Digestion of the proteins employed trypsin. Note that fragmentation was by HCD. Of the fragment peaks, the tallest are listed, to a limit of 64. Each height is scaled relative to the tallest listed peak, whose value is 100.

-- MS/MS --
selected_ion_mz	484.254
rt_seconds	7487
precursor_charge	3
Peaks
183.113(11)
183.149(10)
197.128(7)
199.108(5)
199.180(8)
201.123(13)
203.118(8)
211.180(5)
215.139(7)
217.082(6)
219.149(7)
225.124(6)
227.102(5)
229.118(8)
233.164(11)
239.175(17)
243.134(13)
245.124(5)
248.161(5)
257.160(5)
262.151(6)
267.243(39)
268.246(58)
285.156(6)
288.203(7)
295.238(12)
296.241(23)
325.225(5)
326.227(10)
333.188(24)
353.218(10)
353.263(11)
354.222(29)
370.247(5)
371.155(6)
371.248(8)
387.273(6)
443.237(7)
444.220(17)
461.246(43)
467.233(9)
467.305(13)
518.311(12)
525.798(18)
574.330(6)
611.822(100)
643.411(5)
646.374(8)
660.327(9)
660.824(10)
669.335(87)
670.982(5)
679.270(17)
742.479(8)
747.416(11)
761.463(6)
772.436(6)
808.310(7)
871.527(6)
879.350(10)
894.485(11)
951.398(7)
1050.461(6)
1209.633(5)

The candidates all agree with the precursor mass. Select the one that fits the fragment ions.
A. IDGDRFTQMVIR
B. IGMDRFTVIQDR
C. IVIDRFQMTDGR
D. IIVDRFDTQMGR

A: IDGDRFTQMVIR. Matched b and y ions per candidate: 10 for A, 1 for B, 1 for C and 1 for D.

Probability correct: 0.99
Fragment ions: 288.20 = y2 | 387.27 = y3 | 518.31 = y4 | 646.37 = y5 | 747.42 = y6 | 894.49 = y7 | 525.80 = y8++ | 611.82 = y10++ | 669.34 = y11++ | 229.12 = b2 | 370.25 = y3-NH3 | 660.33 = y11-H2O++ | 660.82 = y11-NH3++ | 201.12 = a2